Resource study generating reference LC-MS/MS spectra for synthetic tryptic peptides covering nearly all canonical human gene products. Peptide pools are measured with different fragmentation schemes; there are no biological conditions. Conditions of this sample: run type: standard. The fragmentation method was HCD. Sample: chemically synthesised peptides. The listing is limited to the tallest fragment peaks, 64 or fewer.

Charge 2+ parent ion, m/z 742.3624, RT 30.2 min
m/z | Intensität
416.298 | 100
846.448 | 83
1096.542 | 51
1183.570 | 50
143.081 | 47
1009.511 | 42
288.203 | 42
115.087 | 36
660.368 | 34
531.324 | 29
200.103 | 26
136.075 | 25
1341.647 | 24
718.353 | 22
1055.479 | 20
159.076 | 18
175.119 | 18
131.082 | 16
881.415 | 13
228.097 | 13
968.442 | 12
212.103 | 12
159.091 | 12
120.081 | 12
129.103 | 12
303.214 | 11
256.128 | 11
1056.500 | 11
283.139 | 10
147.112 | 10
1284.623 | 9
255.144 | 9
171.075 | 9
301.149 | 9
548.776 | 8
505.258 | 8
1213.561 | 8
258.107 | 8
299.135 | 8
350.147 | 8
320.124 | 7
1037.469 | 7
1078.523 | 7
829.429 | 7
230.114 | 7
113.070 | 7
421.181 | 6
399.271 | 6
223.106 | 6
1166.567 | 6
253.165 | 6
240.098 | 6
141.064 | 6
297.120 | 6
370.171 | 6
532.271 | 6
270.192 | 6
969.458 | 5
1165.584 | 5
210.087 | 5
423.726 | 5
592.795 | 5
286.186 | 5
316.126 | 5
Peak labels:
y1 147.112
y2 303.214
y3 416.298
y4 531.324
y5 660.368
y6 846.448
y6++ 423.726
y7 1009.511
y7++ 505.258
y8 1096.542
y8++ 548.776
y9 1183.570
y10 1284.623
y11 1341.647
b2 143.081
b3 200.103
b4 301.149
y1-H2O 129.103
y2-NH3 286.186
y3-NH3 399.271
y8-H2O 1078.523
b4-H2O 283.139
b5-H2O 370.171
a2 115.087
int(GT-CO) 131.082
int(GT-H2O) 141.064
int(GT) 159.076
int(AGT-H2O) 212.103
int(AGT) 230.114
int(LR) 270.192
int(WE) 316.126
int(YW) 350.147
Imm-Y 136.075
Imm-W 159.091
Putative peptide: AAGTSSYWEDLRK
Match probability: 99%
Other candidates: none in contention
Error: -0.0 ppm
Neutral mass: 1482.710 Da